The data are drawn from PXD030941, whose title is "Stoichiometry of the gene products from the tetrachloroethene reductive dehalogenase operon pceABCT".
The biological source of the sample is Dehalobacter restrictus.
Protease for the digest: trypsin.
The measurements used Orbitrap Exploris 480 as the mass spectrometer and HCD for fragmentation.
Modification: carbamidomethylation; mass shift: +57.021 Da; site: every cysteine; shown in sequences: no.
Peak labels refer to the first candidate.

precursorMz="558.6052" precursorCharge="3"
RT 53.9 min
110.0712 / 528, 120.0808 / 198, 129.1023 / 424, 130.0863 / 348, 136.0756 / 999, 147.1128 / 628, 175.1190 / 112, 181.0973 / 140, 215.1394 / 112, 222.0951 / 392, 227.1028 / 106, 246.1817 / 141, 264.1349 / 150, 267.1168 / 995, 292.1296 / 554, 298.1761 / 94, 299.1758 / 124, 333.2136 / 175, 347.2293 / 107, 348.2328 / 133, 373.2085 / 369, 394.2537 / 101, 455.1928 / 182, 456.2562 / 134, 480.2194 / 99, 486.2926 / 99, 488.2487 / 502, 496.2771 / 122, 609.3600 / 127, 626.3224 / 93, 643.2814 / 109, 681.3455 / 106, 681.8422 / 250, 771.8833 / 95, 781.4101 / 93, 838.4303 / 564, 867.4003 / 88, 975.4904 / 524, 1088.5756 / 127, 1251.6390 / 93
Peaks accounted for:
- 147.1128: y1 +K
- 246.1817: y2 +V
- 333.2136: y3 +S
- 496.2771: y4 +Y
- 609.3600: y5 +I
- 781.4101: y7 +GD
- 838.4303: y8 +G
- 975.4904: y9 +H
- 488.2487: y9^2
- 1088.5756: y10 +I
- 1251.6390: y11 +Y
- 626.3224: y11^2
- 771.8833: y13^2 +YQ
- 129.1023: y1-18
- 130.0863: y1-17
- 681.3455: y12-18^2
- 681.8422: y12-17^2
- 267.1168: a2
- 264.1349: internal YQ-28
- 292.1296: internal YQ
- 455.1928: internal YQY
- 110.0712: immonium H
- 136.0756: immonium Y
Best hit: MYQYIHGGDIYSVK, probability 99%
PTMs: none
Monoisotopic mass: 1672.7919 Da
Explained intensity: 76%
Backbone bonds with an ion: 11 of 13
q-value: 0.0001
Protein's organism: Dehalobacter restrictus
Precursor neutral mass: 1672.794 Da
Stretches of unproven order: Y2-Q3, G8-D9